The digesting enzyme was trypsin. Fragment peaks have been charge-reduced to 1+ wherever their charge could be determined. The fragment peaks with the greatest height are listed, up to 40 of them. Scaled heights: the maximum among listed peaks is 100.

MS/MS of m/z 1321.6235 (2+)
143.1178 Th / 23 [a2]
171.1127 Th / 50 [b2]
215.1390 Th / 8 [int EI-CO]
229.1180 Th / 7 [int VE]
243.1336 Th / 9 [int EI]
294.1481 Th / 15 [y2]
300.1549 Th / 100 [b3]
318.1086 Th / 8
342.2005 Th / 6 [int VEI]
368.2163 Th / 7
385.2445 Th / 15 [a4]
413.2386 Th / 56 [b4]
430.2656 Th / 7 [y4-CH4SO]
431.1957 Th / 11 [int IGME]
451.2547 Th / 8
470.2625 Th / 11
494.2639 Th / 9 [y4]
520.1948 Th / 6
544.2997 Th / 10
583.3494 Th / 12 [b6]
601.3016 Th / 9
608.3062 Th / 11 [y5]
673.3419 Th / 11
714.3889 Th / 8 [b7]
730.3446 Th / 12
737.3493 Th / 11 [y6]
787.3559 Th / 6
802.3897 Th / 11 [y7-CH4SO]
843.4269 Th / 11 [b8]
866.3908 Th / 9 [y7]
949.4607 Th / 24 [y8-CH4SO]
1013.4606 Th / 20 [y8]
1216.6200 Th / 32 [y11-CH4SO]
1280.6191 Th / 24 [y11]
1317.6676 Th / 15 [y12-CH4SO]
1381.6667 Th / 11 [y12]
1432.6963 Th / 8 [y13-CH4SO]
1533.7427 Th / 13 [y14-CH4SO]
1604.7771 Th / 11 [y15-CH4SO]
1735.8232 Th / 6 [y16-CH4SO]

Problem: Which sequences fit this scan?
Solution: AVEIIGMEMATDTPAVFEENSLM(ox)K (99%)

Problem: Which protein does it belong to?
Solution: Sterol carrier protein 2 (SFRICE_014547, A0A2H1WL01, Spodoptera frugiperda), residues 240 to 263; it is shared, with other genes numbering 1.